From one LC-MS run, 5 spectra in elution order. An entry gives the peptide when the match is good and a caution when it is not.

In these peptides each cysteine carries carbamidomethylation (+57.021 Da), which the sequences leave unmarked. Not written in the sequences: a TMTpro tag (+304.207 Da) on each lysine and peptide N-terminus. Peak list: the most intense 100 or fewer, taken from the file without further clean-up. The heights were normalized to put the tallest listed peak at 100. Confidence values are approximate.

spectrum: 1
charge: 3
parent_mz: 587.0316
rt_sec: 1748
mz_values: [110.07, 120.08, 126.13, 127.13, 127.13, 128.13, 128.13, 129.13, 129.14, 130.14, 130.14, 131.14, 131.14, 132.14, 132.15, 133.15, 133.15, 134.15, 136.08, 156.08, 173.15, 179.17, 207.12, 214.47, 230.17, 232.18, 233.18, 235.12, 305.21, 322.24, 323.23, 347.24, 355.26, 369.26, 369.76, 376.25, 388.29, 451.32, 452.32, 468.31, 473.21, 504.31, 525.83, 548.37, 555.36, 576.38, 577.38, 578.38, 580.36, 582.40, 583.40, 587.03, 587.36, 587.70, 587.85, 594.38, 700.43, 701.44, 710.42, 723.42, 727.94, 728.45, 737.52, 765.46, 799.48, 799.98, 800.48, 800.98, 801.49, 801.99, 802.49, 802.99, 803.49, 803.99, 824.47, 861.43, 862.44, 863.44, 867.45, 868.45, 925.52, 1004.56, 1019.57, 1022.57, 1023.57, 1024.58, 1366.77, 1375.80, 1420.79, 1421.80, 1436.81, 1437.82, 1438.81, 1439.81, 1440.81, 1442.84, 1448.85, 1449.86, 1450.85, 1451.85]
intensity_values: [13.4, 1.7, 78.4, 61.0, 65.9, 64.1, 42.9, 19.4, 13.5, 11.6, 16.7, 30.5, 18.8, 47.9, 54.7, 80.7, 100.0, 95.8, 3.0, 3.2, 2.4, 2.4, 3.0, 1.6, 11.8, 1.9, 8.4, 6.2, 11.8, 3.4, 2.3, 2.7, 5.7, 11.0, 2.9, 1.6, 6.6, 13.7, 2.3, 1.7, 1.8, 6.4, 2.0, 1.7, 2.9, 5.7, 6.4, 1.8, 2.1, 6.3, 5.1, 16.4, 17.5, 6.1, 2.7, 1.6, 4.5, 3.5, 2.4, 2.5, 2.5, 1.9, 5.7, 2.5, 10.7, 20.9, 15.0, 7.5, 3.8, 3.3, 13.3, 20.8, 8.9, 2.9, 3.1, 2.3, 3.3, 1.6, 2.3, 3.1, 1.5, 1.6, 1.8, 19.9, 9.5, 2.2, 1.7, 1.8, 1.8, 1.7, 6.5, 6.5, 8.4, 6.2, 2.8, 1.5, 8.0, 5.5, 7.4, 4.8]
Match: KPTTEE[Methyl]K
P(correct): 50%
Alternative assignments: KPTTE[Methyl]EK 35%
Positional isomers that this scan does not fully resolve.
Protein: Large ribosomal subunit protein uL4 (RPL4, P36578)
Peak assignments (first sequence): 126.13 reporter, 127.13 reporter, 127.13 reporter, 128.13 reporter, 128.13 reporter, 129.13 reporter, 129.14 reporter, 130.14 reporter, 130.14 reporter, 131.14 reporter, 131.14 reporter, 132.14 reporter, 132.15 reporter, 133.15 reporter, 133.15 reporter, 134.15 reporter, 305.21 cleaved tag, 369.26 b1++, 369.76 b1++ isotope, 451.32 y1, 452.32 y1 isotope, 468.31 b3++, 587.03 parent+++, 587.36 parent+++ isotope, 587.70 parent+++ 2nd isotope, 594.38 y2, 723.42 y3, 737.52 b1, 824.47 y4, 925.52 y5, 1004.56 y6-H2O, 1022.57 y6, 1023.57 y6 isotope, 1024.58 y6 2nd isotope

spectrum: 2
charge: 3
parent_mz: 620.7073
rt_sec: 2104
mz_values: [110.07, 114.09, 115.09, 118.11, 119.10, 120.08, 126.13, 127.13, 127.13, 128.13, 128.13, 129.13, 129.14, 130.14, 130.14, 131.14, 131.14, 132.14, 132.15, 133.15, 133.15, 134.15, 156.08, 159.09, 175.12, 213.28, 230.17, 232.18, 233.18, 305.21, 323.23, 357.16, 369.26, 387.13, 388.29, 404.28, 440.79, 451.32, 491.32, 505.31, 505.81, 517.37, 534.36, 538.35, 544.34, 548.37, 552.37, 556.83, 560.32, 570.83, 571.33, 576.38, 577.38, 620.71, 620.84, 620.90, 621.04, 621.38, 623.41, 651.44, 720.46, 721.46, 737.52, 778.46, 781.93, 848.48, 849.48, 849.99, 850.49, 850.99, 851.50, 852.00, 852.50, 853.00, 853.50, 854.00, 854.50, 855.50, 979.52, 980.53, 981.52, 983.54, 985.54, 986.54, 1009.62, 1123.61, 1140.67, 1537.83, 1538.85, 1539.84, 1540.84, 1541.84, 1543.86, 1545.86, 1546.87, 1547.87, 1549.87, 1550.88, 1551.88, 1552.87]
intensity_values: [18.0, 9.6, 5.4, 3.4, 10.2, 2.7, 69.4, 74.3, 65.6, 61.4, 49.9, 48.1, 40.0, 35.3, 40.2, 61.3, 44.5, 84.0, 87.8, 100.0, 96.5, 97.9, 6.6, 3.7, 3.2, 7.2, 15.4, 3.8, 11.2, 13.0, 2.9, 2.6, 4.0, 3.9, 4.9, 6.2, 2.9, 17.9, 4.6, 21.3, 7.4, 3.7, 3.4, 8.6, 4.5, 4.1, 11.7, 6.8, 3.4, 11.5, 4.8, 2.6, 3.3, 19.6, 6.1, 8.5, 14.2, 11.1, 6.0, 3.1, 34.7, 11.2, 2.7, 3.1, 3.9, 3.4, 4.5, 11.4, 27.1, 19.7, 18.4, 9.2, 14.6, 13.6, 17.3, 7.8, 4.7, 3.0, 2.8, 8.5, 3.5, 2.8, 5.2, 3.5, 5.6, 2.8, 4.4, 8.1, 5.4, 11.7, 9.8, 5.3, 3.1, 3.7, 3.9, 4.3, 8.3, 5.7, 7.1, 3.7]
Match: KE[Methyl]EMPATK
P(correct): 90%
Theoretical neutral mass: 1859.1008 Da
Mass error: -0.4 ppm
Bond coverage: 7 of 7
Protein: Nuclear pore complex protein Nup153 (NUP153, P49790)
Peak assignments: 126.13 reporter, 127.13 reporter, 127.13 reporter, 128.13 reporter, 128.13 reporter, 129.13 reporter, 129.14 reporter, 130.14 reporter, 130.14 reporter, 131.14 reporter, 131.14 reporter, 132.14 reporter, 132.15 reporter, 133.15 reporter, 133.15 reporter, 134.15 reporter, 305.21 cleaved tag, 369.26 b1++, 440.79 b2++, 451.32 y1, 505.31 b3++, 505.81 b3++ isotope, 534.36 y2-H2O, 552.37 y2, 570.83 b4++, 571.33 b4++ isotope, 620.71 parent+++, 621.04 parent+++ isotope, 621.38 parent+++ 2nd isotope, 623.41 y3, 720.46 y4, 721.46 y4 isotope, 737.52 b1, 1009.62 b3, 1123.61 y7, 1140.67 b4

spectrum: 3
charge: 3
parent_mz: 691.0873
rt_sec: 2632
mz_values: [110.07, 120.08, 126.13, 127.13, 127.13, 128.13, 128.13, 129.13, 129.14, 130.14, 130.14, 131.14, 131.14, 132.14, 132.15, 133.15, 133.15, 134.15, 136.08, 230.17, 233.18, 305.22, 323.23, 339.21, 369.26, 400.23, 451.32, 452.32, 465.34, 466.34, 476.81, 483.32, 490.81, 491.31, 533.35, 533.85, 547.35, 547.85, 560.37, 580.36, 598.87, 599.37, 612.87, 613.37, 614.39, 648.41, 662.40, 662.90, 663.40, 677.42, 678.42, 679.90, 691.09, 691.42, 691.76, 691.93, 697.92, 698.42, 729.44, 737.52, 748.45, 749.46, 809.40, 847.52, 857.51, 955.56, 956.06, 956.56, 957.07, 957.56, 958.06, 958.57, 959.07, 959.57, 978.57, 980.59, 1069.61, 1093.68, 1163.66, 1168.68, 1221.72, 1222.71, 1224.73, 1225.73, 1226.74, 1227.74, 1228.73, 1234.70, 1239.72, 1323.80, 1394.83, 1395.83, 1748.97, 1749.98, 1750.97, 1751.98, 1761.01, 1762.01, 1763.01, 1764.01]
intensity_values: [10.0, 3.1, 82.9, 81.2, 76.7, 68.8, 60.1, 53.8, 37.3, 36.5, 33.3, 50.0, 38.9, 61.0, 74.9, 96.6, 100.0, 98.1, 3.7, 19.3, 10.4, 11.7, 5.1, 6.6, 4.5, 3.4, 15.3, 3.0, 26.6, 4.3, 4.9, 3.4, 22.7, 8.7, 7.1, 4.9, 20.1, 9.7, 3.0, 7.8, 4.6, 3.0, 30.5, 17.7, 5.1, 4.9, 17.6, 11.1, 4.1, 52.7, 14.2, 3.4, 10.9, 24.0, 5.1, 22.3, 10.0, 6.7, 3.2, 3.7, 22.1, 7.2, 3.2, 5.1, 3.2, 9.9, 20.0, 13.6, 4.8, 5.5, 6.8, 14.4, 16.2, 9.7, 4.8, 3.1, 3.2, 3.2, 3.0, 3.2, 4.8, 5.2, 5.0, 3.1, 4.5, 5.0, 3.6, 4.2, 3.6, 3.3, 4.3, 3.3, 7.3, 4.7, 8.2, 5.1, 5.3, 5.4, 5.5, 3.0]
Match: unknown

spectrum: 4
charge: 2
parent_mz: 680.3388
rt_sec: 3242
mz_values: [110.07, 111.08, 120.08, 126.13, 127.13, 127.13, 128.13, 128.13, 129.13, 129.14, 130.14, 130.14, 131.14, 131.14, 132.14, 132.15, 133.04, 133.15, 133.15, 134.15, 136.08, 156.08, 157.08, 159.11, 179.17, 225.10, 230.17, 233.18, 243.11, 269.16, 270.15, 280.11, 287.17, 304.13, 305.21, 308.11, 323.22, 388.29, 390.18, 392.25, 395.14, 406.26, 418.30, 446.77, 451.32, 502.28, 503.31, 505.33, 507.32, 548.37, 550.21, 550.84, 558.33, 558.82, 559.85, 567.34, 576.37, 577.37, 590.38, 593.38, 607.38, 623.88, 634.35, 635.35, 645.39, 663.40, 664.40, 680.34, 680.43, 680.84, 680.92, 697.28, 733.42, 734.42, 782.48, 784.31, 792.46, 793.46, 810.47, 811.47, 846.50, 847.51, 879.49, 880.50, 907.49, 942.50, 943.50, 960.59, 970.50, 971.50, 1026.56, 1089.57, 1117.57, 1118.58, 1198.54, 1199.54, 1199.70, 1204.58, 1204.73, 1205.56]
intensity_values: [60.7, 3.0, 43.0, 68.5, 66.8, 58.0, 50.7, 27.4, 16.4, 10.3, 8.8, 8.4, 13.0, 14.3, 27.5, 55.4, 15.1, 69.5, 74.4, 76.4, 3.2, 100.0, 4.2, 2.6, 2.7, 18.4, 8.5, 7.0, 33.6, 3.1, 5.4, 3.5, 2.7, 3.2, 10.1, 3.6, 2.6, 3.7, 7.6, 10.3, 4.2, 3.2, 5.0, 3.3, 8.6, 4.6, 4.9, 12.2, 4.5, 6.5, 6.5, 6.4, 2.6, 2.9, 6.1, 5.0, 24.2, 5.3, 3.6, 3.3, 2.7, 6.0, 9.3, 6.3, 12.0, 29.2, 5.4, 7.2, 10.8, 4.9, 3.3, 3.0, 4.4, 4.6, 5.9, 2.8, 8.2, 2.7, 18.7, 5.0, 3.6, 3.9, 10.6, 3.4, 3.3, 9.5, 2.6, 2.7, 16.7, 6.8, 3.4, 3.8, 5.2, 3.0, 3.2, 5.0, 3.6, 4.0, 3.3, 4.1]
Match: SLASFCFSH
P(correct): 99%
Theoretical neutral mass: 1358.6614 Da
Mass error: +1.2 ppm
Bond coverage: 8 of 8
Protein: Dual E2 ubiquitin-conjugating enzyme/E3 ubiquitin-protein ligase BIRC6 (BIRC6, Q9NR09)
Peak assignments: 110.07 Imm-H, 111.08 Imm-H isotope, 120.08 Imm-F, 126.13 reporter, 127.13 reporter, 127.13 reporter, 128.13 reporter, 128.13 reporter, 129.13 reporter, 129.14 reporter, 130.14 reporter, 130.14 reporter, 131.14 reporter, 131.14 reporter, 132.14 reporter, 132.15 reporter, 133.04 Imm-C(cam), 133.15 reporter, 133.15 reporter, 134.15 reporter, 156.08 y1, 157.08 y1 isotope, 225.10 y2-H2O, 243.11 y2, 280.11 internal-FC-CO, 305.21 cleaved tag, 308.11 internal-FC, 390.18 y3, 392.25 b1, 395.14 internal-SFC, 505.33 b2, 548.37 a3, 550.21 y4, 576.37 b3, 577.37 b3 isotope, 645.39 b4-H2O, 663.40 b4, 664.40 b4 isotope, 680.34 parent++, 680.84 parent++ isotope, 697.28 y5, 782.48 a5, 784.31 y6, 792.46 b5-H2O, 793.46 b5-H2O isotope, 810.47 b5, 811.47 b5 isotope, 942.50 a6, 943.50 a6 isotope, 970.50 b6, 971.50 b6 isotope, 1089.57 a7, 1117.57 b7, 1118.58 b7 isotope

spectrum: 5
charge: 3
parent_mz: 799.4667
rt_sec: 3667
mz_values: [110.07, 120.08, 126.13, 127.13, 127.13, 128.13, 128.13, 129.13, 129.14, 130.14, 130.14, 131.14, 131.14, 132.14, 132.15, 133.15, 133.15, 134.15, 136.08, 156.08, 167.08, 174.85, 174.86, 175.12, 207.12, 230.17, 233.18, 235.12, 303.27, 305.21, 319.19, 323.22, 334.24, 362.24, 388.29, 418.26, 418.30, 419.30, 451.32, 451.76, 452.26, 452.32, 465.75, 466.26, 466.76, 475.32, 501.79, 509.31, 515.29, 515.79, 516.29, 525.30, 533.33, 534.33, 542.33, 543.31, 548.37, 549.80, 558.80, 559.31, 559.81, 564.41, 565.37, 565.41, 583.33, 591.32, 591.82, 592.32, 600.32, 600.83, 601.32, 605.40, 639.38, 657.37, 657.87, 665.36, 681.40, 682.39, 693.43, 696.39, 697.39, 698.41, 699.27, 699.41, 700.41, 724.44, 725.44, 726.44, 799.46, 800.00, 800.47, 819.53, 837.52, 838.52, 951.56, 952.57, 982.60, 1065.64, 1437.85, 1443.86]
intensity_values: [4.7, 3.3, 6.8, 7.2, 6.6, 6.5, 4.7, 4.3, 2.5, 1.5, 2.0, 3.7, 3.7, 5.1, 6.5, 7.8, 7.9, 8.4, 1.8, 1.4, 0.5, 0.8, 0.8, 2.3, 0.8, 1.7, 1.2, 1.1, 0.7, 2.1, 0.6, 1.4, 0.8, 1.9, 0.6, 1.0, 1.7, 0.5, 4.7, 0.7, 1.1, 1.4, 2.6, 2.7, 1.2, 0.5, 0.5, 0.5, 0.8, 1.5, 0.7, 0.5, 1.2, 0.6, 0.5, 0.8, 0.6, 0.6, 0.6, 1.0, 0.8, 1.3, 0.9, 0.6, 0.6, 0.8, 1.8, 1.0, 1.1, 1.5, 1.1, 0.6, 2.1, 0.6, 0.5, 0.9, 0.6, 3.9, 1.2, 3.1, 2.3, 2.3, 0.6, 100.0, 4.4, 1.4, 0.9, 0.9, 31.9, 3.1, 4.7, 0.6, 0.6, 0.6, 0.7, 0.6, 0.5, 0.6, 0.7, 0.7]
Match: EVYPHVSTIINICLK isolated at M+2
P(correct): 90%
Theoretical neutral mass: 2393.3638 Da
Bond coverage: 10 of 14
Protein: Cullin-associated NEDD8-dissociated protein 1 (CAND1, Q86VP6)
Peak assignments: 110.07 Imm-H, 126.13 reporter, 127.13 reporter, 127.13 reporter, 128.13 reporter, 128.13 reporter, 129.13 reporter, 129.14 reporter, 130.14 reporter, 130.14 reporter, 131.14 reporter, 131.14 reporter, 132.14 reporter, 132.15 reporter, 133.15 reporter, 133.15 reporter, 134.15 reporter, 136.08 Imm-Y, 305.21 cleaved tag, 451.32 y1, 452.32 y1 isotope, 465.75 b5++, 466.26 b5++ isotope, 466.76 b5++ 2nd isotope, 515.29 b6++, 515.79 b6++ isotope, 516.29 b6++ 2nd isotope, 533.33 b2, 534.33 b2 isotope, 549.80 b7-H2O++, 558.80 b7++, 559.31 b7++ isotope, 559.81 b7++ 2nd isotope, 564.41 y2, 565.41 y2 isotope, 600.32 b8-H2O++, 696.39 b3, 697.39 b3 isotope, 724.44 y3, 725.44 y3 isotope, 726.44 y3 2nd isotope, 837.52 y4, 838.52 y4 isotope, 951.56 y5, 952.57 y5 isotope

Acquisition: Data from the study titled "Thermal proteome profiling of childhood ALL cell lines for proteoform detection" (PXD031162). Taxonomy: Homo sapiens. Digestion protease: trypsin. Instrument = Q Exactive HF; fragmentation = HCD.